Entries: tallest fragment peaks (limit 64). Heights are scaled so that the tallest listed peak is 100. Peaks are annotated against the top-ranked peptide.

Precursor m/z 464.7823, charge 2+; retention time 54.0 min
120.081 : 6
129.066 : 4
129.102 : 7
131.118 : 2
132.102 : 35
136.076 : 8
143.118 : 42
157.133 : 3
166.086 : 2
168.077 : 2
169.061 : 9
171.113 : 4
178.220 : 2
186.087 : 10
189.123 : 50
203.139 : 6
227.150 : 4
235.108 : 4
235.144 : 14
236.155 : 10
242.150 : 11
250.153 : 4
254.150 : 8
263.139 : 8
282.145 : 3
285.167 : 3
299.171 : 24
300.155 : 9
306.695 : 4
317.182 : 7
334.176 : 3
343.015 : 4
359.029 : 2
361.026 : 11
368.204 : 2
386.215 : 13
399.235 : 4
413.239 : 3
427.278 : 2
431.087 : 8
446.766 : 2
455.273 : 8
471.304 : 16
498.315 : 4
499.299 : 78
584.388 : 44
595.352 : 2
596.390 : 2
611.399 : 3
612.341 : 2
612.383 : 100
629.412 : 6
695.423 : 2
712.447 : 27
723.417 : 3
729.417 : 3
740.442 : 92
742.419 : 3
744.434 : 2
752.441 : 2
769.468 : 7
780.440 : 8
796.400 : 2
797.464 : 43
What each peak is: 132.102 y1, 171.113 y2-H2O, 186.087 internal-QG, 189.123 y2, 242.150 internal-IQ, 250.153 b4++, 285.167 b2, 299.171 y3-H2O, 300.155 y3-NH3, 306.695 b5++, 317.182 y3, 368.204 b3-H2O, 386.215 b3, 399.235 b7++, 413.239 y4-NH3, 471.304 a4, 499.299 b4, 584.388 a5, 595.352 b5-NH3, 612.383 b5, 712.447 a6, 723.417 b6-NH3, 740.442 b6, 769.468 a7, 780.440 b7-NH3, 797.464 b7
Rank 1: RQTIIQGI (0.98)
PTMs: none; Formula: C40H73N13O12; Theoretical neutral mass: 927.5502 Da; Intensity explained: 74%; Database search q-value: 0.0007; Neutral mass: 927.550 Da; Order not fixed by the main ion series: R1-Q2

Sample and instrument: Organism: Homo sapiens. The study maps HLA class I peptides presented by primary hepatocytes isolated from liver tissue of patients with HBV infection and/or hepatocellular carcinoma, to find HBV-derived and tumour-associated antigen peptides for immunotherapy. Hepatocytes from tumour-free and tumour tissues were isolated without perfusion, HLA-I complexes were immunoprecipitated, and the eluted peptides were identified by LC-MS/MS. The sample: extract: HLA-I bound peptides (immunoprecipitation). Sample preparation did not include digestion with a protease. The instrument was Orbitrap Fusion Lumos, and the fragmentation method was HCD.